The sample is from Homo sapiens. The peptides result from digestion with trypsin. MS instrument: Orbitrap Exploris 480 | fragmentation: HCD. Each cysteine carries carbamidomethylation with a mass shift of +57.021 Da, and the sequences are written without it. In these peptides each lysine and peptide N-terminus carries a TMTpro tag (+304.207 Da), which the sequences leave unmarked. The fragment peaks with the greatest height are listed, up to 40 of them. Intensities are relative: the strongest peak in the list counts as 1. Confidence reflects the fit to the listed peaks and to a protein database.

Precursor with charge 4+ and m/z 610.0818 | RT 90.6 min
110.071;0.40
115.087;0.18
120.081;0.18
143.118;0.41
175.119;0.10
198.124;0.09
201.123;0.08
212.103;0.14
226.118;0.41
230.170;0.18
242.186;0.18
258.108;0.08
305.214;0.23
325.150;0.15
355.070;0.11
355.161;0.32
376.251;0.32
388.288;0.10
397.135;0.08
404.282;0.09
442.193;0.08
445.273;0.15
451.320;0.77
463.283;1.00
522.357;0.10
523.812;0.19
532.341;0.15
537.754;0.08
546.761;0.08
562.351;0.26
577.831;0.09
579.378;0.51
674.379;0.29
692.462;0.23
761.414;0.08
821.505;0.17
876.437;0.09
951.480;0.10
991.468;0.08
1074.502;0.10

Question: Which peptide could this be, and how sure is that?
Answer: ASPNSDDTVLSPQELQK
Probability: 99%

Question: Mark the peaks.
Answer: y1 = 451.320; y2 = 579.378; y3 = 692.462; y4 = 821.505; y6++ = 523.812; b1 = 376.251; b2 = 463.283; b4 = 674.379; b5 = 761.414; b6 = 876.437; b7 = 991.468; y2-NH3 = 562.351; b2-H2O = 445.273; b8-H2O = 1074.502; a3 = 532.341; internal PQ-CO = 198.124; internal TV = 201.123; internal PN = 212.103; internal PQ = 226.118; internal QE = 258.108; internal PQE = 355.161; internal SPQE = 442.193; whole tag = 305.214

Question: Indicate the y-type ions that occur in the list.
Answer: y1, y2, y3, y4 and y6.

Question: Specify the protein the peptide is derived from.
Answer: Armadillo repeat-containing X-linked protein 3 (ARMCX3, Q9UH62), residues 109 to 125.